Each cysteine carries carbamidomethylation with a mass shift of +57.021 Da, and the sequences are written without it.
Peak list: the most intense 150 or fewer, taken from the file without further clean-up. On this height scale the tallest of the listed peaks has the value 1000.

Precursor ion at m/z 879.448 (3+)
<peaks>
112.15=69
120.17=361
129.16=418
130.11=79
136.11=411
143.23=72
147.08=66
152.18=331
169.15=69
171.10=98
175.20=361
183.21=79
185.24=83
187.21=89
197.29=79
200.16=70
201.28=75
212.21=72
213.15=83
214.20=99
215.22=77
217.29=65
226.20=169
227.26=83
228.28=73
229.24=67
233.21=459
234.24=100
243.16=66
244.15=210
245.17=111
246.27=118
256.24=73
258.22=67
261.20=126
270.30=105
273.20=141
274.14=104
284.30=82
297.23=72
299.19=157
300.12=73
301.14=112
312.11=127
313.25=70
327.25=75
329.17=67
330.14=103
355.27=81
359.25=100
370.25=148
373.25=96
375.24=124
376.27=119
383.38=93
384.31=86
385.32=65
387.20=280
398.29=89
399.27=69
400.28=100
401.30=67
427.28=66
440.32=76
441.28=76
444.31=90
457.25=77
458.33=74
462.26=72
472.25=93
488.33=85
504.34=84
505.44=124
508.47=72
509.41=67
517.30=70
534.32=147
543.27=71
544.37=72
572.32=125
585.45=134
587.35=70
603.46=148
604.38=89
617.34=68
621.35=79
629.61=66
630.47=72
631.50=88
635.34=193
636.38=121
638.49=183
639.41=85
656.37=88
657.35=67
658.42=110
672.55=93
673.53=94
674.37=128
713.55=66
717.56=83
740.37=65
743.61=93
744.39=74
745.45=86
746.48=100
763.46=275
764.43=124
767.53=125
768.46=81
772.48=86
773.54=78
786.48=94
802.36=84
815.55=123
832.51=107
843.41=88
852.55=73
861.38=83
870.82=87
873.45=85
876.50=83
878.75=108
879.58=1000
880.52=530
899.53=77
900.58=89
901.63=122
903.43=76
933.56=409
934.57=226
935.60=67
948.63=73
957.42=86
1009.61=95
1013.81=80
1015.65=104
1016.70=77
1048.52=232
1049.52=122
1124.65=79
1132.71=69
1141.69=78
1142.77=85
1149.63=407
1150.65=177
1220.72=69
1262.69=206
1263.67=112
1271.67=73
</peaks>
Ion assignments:
175.20	y1 +R
387.20	y3 +PD
534.32	y4 +F
635.34	y5 +T
763.46	y6 +Q
876.50	y7 +I
933.56	y8 +G
1048.52	y9 +D
1149.63	y10 +T
1262.69	y11 +L
261.20	b2 +FI
504.34	b4 +DK
603.46	b5 +V
832.51	b7 +ND
638.49	b11²⁺
852.55	b15²⁺
273.20	y2-NH3
370.25	y3-NH3
517.30	y4-NH3
617.34	y5-H2O
243.16	b2-H2O
233.21	a2
359.25	b6²⁺ or b3-NH3
120.17	immonium F
764.43	y6 iso1
934.57	y8 iso1
1049.52	y9 iso1
1150.65	y10 iso1
1263.67	y11 iso1
Plausible peptides:
1. FIDKVNDAKEDVLTDGIQTFPDR, probability 0.98
Modified residues: none
Calculated monoisotopic mass: 2635.3130 Da
Matched intensity: 30%

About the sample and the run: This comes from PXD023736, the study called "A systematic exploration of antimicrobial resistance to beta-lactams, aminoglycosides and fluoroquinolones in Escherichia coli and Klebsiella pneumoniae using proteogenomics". Sample species: Escherichia coli. Sample details: material: cell pellet; medium: Mueller-Hinton II broth; time: overnight culture. Digested with trypsin. Mass spectrometer: Orbitrap Fusion Lumos. Fragmentation method: HCD. Fragment m/z values are accurate only to about 0.5.